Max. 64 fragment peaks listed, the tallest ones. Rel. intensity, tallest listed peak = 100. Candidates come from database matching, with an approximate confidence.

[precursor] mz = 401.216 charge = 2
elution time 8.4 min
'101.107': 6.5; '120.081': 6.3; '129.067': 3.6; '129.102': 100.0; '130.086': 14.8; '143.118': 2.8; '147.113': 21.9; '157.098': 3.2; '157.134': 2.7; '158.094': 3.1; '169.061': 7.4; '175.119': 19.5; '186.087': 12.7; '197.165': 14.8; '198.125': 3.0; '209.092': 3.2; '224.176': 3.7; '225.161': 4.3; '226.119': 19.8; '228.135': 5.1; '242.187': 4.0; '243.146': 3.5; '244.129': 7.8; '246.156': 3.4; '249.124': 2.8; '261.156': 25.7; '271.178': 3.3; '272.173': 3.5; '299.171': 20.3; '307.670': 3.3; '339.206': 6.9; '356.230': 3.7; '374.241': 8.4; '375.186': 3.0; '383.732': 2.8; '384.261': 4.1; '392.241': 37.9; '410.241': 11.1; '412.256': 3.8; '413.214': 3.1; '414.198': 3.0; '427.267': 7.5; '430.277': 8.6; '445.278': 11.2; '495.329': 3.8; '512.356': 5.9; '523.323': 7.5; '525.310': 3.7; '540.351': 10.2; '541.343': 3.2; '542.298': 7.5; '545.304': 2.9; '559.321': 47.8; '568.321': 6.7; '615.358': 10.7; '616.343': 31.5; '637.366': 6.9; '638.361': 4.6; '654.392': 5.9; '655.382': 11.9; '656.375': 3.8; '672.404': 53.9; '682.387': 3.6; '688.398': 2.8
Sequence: GQGEAIAR
Estimated confidence: almost certain, 99%
Modifications: none; Formula: C32H56N12O12; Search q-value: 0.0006; Protein match: Acetyl-coenzyme A carboxylase carboxyl transferase subunit alpha (accA, F0RH11); Residues: 172-179; Taxon: Cellulophaga lytica; Precursor neutral mass: 800.417 Da
Fragment assignments: 158.094 is a2, 169.061 is b2-NH3, 175.119 is y1, 186.087 is b2, 246.156 is y2, 430.277 is y4, 542.298 is y5-NH3, 559.321 is y5, 616.343 is y6
Further peaks fit a co-eluting peptide: KLNALNK/2 at m/z 400.75, with 147.113 is y1, 242.187 is b2, 261.156 is y2, 356.230 is b3, 374.241 is y3, 427.267 is b4, 445.278 is y4, 540.351 is b5, 654.392 is b6, 672.404 is y6

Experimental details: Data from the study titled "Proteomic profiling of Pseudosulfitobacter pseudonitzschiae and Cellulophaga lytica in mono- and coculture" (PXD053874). Organisms in this study: Cellulophaga lytica and Pseudosulfitobacter pseudonitzschiae. enzyme=trypsin. The mass spectrometer used was Orbitrap Exploris 480, with HCD as the fragmentation method.